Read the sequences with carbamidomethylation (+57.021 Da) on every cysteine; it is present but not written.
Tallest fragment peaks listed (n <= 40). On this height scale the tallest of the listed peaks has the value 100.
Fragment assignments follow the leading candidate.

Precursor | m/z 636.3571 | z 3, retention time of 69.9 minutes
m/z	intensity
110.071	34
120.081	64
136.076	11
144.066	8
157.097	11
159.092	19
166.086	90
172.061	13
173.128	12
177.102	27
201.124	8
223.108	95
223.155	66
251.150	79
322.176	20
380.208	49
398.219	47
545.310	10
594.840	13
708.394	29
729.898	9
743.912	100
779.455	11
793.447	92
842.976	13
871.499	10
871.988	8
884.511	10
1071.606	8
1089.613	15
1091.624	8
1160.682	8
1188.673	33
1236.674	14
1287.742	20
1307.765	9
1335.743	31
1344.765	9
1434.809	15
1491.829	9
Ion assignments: y1 at 166.086 | y2 at 223.108 | y3 at 322.176 | b2 at 251.150 | b3 at 398.219 | b12++ at 708.394 | b13++ at 743.912 | b14++ at 793.447 | b15++ at 842.976 | b16++ at 871.499 | y14-H2O at 1491.829 | b3-H2O at 380.208 | a2 at 223.155 | int. VG at 157.097 | imm. H at 110.071 | imm. F at 120.081
Leading candidate: HIFPPNLERPTLAVVGF (very likely, 90%)
Molecular formula: C91H139N23O22
Precursor error: +1.6 ppm
Cleavages seen: 7 of 16
Precursor neutral mass: 1906.049 Da
Residues whose order the peaks leave open: H1-I2, P4-L12

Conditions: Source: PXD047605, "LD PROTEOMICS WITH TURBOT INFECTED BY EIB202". The sample was sourced from Scophthalmus maximus. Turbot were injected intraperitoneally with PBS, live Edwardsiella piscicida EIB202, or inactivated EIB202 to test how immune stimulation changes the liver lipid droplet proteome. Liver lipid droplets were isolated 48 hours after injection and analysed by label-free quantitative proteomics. Sample details: material: liver lipid droplets; time: 48 hours post-injection; treatment: PBS injection (control). The proteins had been digested by trypsin. Data were collected with HCD fragmentation on Q Exactive HF.